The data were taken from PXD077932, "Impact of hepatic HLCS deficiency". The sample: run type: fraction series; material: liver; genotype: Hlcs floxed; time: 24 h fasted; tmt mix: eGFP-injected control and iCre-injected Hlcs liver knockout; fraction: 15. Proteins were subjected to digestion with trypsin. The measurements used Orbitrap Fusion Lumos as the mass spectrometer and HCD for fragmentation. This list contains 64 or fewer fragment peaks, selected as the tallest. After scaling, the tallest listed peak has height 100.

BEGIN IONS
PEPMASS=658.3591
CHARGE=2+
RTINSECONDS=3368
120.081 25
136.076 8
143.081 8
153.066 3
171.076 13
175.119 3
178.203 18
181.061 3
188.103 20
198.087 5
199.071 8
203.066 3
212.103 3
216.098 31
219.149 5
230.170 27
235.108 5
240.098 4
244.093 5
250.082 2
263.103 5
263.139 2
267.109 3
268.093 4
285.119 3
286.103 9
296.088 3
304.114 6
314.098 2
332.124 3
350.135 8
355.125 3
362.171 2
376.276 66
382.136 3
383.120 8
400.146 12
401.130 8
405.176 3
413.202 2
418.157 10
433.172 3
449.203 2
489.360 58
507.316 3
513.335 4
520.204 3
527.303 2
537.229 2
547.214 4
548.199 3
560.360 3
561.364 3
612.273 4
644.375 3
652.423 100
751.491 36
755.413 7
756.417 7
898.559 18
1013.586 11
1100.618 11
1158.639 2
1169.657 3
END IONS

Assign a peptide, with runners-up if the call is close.
NTSDFVYLK[TMT6plex] (confidence 0.99)

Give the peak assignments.
376.276: y1 +K[TMT6plex], 489.360: y2 +L, 652.423: y3 +Y, 751.491: y4 +V, 898.559: y5 +F, 1013.586: y6 +D, 1100.618: y7 +S, 216.098: b2 +NT, 418.157: b4 +SD, 198.087: b2-H2O, 199.071: b2-NH3, 285.119: b3-H2O, 286.103: b3-NH3, 400.146: b4-H2O, 401.130: b4-NH3, 547.214: b5-H2O, 548.199: b5-NH3, 188.103: a2, 203.066: internal-SD, 235.108: internal-DF-CO, 263.103: internal-DF, 263.139: internal-VY, 304.114: internal-TSD, 332.124: internal-SDF-H2O, 350.135: internal-SDF, 362.171: internal-DFV, 449.203: internal-SDFV, 120.081: imm(F), 136.076: imm(Y), 230.170: tag ion